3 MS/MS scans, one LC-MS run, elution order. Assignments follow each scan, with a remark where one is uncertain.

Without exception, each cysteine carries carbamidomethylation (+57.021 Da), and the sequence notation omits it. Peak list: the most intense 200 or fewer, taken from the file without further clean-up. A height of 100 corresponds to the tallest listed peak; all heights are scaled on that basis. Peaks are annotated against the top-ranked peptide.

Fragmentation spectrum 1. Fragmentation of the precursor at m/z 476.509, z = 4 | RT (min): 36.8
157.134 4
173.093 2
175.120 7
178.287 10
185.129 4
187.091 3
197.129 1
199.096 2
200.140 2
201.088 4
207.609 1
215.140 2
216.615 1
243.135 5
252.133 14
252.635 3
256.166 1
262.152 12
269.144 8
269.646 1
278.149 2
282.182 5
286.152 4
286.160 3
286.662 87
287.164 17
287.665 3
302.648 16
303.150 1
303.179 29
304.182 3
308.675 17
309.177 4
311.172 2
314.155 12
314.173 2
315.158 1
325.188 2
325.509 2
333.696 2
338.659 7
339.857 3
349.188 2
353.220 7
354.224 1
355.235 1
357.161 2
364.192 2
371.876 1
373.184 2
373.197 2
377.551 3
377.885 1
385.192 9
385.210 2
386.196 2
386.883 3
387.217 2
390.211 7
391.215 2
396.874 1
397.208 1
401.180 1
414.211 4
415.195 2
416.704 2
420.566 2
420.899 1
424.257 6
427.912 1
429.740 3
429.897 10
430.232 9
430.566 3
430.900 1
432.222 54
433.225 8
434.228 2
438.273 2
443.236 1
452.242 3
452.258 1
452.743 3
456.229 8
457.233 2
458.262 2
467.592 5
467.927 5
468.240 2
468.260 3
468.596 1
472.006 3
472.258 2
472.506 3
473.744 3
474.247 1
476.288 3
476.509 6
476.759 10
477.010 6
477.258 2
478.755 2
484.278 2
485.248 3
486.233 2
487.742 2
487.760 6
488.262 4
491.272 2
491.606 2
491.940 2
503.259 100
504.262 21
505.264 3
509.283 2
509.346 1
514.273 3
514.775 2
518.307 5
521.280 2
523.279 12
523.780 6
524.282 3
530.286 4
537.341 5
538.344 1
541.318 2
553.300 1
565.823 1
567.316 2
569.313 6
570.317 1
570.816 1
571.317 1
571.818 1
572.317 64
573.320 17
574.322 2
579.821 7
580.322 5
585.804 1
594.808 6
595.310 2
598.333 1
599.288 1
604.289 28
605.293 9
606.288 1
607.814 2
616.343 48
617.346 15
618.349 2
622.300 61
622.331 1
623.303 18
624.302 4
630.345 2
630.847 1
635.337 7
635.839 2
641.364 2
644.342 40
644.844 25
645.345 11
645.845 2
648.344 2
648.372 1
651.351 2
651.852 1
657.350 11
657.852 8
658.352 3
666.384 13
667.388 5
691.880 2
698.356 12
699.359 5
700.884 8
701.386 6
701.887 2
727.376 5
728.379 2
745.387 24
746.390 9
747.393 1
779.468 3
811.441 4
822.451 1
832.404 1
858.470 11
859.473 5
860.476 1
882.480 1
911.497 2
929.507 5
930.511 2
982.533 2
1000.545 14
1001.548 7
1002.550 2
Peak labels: no ion series assigned
Peptide candidates: unassigned

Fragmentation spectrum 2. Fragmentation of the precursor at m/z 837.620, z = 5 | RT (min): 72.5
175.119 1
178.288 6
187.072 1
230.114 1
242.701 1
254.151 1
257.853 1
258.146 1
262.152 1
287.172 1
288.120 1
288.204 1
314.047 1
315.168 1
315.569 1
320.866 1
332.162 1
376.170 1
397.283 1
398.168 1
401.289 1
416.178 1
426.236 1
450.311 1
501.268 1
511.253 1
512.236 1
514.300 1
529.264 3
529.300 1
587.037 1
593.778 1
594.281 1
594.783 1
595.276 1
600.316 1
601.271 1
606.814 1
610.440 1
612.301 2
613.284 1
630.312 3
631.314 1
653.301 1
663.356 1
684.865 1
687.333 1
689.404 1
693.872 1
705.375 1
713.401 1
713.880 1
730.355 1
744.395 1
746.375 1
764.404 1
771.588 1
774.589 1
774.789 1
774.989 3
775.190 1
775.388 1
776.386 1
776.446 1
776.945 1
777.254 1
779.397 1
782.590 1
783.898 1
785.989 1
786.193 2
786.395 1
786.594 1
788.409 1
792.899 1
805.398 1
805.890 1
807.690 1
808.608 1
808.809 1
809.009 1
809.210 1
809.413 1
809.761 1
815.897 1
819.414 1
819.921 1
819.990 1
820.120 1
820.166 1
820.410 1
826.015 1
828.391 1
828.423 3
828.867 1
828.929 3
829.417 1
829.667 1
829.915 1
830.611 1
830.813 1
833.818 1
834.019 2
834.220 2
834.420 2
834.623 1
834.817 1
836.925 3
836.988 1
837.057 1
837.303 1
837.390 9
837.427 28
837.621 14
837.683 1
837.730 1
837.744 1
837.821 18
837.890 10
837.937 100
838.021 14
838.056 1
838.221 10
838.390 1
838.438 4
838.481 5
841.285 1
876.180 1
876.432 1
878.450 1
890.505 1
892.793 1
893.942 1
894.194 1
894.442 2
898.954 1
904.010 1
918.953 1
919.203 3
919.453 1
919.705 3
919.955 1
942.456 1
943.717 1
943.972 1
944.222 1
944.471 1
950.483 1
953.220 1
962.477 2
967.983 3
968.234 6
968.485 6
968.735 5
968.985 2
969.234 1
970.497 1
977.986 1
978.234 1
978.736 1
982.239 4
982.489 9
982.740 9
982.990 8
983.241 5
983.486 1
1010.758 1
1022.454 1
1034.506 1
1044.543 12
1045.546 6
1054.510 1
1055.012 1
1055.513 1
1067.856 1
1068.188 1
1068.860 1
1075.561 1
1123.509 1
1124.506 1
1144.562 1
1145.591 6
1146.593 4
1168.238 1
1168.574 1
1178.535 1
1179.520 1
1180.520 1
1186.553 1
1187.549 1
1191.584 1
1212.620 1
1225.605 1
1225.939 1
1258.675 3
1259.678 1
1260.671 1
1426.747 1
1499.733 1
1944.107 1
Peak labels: no ion series assigned
Peptide candidates: no reliable match

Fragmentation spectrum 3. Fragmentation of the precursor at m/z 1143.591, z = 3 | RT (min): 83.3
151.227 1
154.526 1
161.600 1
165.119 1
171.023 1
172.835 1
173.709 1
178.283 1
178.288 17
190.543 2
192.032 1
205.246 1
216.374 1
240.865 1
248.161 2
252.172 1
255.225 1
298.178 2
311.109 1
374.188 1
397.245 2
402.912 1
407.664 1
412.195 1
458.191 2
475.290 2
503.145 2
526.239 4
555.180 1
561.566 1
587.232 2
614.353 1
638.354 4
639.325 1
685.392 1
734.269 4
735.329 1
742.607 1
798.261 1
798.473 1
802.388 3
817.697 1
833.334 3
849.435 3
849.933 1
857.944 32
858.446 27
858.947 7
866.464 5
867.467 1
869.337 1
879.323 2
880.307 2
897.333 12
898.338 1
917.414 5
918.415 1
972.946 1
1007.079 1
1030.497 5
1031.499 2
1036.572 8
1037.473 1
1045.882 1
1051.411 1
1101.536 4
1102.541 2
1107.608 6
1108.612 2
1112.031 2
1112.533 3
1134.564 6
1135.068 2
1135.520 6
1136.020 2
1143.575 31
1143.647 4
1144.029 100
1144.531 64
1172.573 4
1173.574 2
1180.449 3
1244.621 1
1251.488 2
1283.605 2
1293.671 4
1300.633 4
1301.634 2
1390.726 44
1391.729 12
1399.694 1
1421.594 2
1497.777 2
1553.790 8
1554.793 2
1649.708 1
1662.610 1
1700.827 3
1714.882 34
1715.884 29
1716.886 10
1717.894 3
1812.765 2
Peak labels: no ion series assigned
Peptide candidates: unknown

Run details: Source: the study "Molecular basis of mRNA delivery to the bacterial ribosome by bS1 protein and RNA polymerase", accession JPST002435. Species sampled: Escherichia coli. The sample: fraction: peptide SEC fraction 10. Digestion: trypsin. The instrument in this experiment was Orbitrap Fusion Lumos; ions were fragmented by HCD.